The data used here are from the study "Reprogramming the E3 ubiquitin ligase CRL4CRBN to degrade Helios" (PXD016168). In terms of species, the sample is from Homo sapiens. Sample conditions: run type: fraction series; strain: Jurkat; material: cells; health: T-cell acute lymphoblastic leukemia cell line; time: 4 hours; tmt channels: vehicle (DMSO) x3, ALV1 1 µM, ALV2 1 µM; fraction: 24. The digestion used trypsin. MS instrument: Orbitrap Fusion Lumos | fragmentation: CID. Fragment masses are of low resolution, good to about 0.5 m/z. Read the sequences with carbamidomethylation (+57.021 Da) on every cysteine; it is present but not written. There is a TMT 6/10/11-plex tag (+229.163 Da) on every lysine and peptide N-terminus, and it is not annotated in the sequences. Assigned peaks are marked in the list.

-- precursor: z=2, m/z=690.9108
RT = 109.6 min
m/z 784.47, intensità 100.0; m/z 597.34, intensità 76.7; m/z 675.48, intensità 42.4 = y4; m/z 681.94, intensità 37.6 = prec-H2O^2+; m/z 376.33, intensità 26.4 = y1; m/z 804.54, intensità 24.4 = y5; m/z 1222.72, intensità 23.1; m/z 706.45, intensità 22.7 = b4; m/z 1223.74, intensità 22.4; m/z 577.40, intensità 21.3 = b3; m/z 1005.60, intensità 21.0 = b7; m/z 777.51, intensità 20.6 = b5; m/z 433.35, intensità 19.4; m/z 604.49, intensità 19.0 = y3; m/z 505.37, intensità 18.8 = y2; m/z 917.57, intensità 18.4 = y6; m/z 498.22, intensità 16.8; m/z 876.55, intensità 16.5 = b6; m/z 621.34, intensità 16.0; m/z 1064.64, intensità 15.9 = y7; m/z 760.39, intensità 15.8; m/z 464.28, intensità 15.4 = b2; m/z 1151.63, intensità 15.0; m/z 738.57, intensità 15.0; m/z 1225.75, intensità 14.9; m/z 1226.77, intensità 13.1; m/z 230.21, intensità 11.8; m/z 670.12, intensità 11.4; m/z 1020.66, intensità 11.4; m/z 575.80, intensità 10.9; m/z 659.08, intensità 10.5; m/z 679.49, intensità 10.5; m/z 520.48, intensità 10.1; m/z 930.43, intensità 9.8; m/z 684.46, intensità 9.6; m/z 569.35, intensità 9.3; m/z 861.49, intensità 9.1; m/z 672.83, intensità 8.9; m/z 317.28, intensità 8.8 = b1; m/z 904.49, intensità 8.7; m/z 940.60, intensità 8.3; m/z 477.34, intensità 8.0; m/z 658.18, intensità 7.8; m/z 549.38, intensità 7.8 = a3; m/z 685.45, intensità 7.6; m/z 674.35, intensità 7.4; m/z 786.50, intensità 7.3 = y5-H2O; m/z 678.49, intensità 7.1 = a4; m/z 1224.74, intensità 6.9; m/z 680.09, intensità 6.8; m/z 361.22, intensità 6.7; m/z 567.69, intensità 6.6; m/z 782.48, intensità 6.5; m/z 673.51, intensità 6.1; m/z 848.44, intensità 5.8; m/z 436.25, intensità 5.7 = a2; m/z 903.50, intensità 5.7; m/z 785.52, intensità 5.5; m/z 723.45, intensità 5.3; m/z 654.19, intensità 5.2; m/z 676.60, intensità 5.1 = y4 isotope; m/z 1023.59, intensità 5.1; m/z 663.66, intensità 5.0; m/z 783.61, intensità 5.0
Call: SFIEAVEK
Match probability: 0.99
Monoisotopic mass: 1379.8066 Da
Error: +0.3 ppm
Intensity explained: 38%
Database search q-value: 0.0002
Organism: Homo sapiens